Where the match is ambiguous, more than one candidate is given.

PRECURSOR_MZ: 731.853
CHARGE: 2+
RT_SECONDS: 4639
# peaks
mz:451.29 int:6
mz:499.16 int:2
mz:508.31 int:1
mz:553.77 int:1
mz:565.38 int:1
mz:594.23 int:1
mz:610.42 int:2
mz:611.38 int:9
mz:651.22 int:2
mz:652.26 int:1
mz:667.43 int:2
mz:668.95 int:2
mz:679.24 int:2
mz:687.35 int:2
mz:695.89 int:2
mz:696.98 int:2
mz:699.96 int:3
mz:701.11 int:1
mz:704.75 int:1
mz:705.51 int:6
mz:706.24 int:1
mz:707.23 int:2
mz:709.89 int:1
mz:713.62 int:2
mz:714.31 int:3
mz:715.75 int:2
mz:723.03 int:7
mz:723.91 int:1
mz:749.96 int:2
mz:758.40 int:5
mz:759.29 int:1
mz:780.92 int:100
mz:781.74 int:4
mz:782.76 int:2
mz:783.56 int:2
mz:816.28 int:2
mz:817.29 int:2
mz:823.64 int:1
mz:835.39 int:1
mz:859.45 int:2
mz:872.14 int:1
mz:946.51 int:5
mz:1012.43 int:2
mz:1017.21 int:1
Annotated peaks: 451.29 (y1 +K(+304.21)), 611.38 (y2 +C(+57.02)), 758.40 (y3 +F), 946.51 (y5 +ST), 499.16 (b4-18), 723.03 (parent-18^2+), 759.29 (y3 isotope)
Interpretation: ENLC(+57.02)STFC(+57.02)K(+304.21) - confident
Mods: carbamidomethylation on C4, carbamidomethylation on C8 and a TMTpro tag on K9; Formula: C55[13C]7H100N14[15N]2O20S2; Theoretical neutral mass: 1461.6917 Da; Intensity explained: 18%; Cleavages seen: 4 of 8

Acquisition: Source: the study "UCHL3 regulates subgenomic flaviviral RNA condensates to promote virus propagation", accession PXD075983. Sample species: Homo sapiens. Recorded for this sample: strain: HEK293; material: streptavidin pulldown of cell lysate; extract: biotinylated proteins (BASU proximity labelling, streptavidin enrichment); mixed conditions: ZIKV sfRNA-BoxB or control RNA motif, Zika virus or mock infection. Cleavage enzyme: trypsin. Fragmentation: CID; instrument: Q Exactive HF. Expect fragment mass errors of up to 0.5 m/z.